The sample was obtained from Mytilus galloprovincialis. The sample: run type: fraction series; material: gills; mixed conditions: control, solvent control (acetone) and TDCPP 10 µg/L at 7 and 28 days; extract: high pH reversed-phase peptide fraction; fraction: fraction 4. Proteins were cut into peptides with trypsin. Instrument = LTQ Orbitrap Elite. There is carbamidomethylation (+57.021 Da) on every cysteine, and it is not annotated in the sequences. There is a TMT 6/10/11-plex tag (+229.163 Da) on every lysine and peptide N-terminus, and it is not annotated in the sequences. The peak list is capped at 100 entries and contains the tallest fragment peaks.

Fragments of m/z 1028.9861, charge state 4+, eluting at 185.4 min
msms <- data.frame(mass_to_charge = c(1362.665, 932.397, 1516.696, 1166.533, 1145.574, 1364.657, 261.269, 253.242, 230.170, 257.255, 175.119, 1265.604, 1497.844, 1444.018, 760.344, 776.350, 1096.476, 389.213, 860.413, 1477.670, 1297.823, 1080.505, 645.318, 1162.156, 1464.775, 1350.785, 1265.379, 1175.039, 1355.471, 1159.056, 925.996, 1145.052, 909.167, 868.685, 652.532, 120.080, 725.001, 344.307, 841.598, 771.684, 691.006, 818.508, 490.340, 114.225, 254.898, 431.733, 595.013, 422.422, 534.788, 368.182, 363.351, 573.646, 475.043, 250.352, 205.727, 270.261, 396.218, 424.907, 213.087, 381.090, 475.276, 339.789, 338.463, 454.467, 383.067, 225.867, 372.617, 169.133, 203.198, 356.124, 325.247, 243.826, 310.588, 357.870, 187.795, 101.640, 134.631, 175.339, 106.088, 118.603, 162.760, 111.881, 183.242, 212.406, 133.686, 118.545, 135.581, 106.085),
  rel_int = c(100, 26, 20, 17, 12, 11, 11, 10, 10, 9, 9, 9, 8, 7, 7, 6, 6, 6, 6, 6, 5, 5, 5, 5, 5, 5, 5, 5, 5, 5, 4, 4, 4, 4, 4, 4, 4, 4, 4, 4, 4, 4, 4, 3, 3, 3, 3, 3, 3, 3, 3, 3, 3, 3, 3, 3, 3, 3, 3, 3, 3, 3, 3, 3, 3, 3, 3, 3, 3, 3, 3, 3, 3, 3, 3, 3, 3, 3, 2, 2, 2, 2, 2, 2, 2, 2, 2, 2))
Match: WNDDGDFRPPAPYRDYDNIVDPVSGFVSAGGDVDR (confidence 90%)
Mods: only the fixed ones; Calculated monoisotopic mass: 4111.9139 Da; Intensity explained: 39%; Cleavages seen: 10 of 34; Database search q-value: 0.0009; Source protein: Uncharacterized protein (MGAL_10B092279B, A0A8B6EY31); Species: Mytilus galloprovincialis; Observed mass: 4111.915 Da; Residues the ladder does not order: W1-D3, G5-D6, F7-V20, S24-V27, S28-D32, V33-D34
Assigned peaks: 120.080 [imm. F] | 175.119 [y1+] | 230.170 [intact tag] | 389.213 [y3+] | 645.318 [b3+] | 760.344 [b4+] | 776.350 [y8+] | 932.397 [b6+] | 1166.533 [y12+] | 1265.604 [y13+] | 1362.665 [y14+] | 1477.670 [y15+]